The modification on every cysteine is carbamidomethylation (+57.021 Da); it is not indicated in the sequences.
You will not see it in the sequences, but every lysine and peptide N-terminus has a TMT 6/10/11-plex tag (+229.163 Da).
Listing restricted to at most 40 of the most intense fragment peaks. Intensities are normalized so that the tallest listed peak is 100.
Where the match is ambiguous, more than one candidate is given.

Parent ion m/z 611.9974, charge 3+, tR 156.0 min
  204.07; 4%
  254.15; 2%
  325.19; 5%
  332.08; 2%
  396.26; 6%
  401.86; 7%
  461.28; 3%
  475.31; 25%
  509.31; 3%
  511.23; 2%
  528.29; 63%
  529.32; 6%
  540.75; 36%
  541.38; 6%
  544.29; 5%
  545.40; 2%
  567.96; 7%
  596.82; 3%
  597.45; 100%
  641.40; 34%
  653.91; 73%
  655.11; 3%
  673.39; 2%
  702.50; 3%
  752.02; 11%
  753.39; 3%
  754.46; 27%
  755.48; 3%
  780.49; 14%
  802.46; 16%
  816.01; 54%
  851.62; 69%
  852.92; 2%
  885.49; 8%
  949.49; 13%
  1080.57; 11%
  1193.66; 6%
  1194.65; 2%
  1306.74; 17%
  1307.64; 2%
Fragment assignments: 204.07: y2+; 332.08: y4+; 396.26: b2-H2O+; 401.86: b5++; 475.31: b6++; 528.29: y6+; 529.32: y6+ 13C; 540.75: b7++; 597.45: b8++; 641.40: y7+; 653.91: b9++; 673.39: b4+; 702.50: b10++; 752.02: b11++; 754.46: y8+; 755.48: y8+ 13C; 780.49: b12++; 802.46: b5+; 816.01: b13++; 851.62: b14++; 885.49: y9+; 949.49: b6+; 1080.57: b7+; 1193.66: b8+; 1194.65: b8+ 13C; 1306.74: b9+; 1307.64: b9+ 13C
Proposed peptide: LAMQEFMILPVGAAN (very high, 99%)
Modifications: only the fixed ones; Calculated mass: 1832.9732 Da; Precursor error: -1.5 ppm; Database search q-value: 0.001; From protein: Alpha-enolase (ENO1, P06733); Location: 163-177; Neutral mass: 1832.970 Da; Termini: one end was not made by the enzyme; Order not fixed by the main ion series: L1-Q4

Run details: Derived from Homo sapiens. The sample: fraction: 2. Protease: trypsin. Instrument: Orbitrap Fusion Lumos, CID. Fragment tolerance: 0.5 m/z.